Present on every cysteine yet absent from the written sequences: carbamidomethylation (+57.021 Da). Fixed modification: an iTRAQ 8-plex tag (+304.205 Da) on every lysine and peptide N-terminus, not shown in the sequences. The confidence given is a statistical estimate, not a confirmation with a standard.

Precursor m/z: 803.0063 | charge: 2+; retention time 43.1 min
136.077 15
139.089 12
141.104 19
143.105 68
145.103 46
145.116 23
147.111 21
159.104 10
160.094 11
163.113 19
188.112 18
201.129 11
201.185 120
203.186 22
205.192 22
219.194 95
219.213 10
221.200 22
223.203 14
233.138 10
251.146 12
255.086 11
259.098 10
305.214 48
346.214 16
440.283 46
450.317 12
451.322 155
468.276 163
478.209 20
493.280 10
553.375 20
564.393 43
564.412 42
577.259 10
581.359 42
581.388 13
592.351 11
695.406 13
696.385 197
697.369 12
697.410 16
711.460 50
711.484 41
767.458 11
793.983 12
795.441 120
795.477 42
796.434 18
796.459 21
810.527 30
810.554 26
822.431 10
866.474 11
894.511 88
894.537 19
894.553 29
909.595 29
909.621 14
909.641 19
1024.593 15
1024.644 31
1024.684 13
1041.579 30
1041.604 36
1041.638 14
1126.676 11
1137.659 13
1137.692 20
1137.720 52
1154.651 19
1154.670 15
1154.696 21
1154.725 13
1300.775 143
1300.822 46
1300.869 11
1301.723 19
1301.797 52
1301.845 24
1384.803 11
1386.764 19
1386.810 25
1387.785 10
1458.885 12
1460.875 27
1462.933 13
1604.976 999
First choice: YLDVVFLK
Chance of being right: 0.99
Modifications: only the fixed ones | Error: +11.3 ppm | Intensity explained: 58% | Bonds covered: 7 of 7 | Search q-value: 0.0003 | Neutral mass: 1603.998 Da
What each peak is:
451.322 → y1
564.393 → y2
711.460 → y3
810.527 → y4
909.595 → y5
1024.644 → y6
1137.720 → y7
468.276 → b1
581.359 → b2
696.385 → b3
795.441 → b4
894.511 → b5
1041.604 → b6
1154.670 → b7
440.283 → a1
553.375 → a2
767.458 → a4
1126.676 → a7
793.983 → precursor-H2O++
1604.976 → precursor
346.214 → internal VVF
136.077 → imm(Y)
305.214 → tag ion

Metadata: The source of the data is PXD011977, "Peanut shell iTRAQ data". Sample origin: Arachis hypogaea. Protein digestion was performed with trypsin. Note that the instrument was TripleTOF 5600.